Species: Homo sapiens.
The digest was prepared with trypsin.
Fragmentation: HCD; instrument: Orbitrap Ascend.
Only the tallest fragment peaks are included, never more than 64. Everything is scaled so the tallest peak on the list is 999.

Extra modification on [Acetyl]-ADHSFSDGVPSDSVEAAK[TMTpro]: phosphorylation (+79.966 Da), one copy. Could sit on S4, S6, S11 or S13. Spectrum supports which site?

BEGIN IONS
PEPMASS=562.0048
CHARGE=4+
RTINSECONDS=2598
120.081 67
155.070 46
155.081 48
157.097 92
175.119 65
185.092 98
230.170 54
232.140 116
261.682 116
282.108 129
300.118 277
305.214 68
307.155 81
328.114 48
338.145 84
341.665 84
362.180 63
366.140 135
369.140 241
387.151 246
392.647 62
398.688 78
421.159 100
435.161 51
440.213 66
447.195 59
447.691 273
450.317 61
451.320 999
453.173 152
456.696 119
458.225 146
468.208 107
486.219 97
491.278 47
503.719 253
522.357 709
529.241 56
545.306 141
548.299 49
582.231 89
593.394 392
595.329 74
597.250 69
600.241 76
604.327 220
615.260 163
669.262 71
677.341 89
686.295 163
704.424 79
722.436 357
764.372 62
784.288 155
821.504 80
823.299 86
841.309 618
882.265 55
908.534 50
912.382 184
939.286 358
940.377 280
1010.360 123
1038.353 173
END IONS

site: S6 | peptide: [Acetyl]-ADHSFS[Phospho]DGVPSDSVEAAK[TMTpro]. Checked against b4 at 453.173 and b5 at 600.241: S6 fits, no fit for S4. With the modification on S6 there is a fit to y9^2 at 604.327, b8 at 939.286 and b9 at 1038.353; with it on S11 there is not. The site that agrees with y9^2 at 604.327, b8 at 939.286 and b9 at 1038.353 is S6 and not S13.

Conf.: 95%
Assignments: 451.320: y1 | 522.357: y2 | 841.309: b8-98 | 593.394: y3 | 939.286: b8 | 722.436: y4 | 940.377: b9-98 | 300.118: internal PSD | 387.151: internal PSDS | 604.327: y9^2 | 1038.353: b9 | 615.260: internal PSDSVE | 784.288: b7-98 | 453.173: b4 | 366.140: b3 | 282.108: internal PSD-18 | 1010.360: a9 | 261.682: y2^2 | 421.159: b8-98^2 | 185.092: internal PS | 486.219: internal PSDSV | 157.097: internal GV | 582.231: b5-18 | 338.145: a3 | 821.504: y5 | 704.424: y4-18 | 600.241: b5 | 669.262: b6-98 | 305.214: whole tag | 120.081: immonium F | 392.647: b7-98^2 | 882.265: b7 | 435.161: b4-18 | 908.534: y6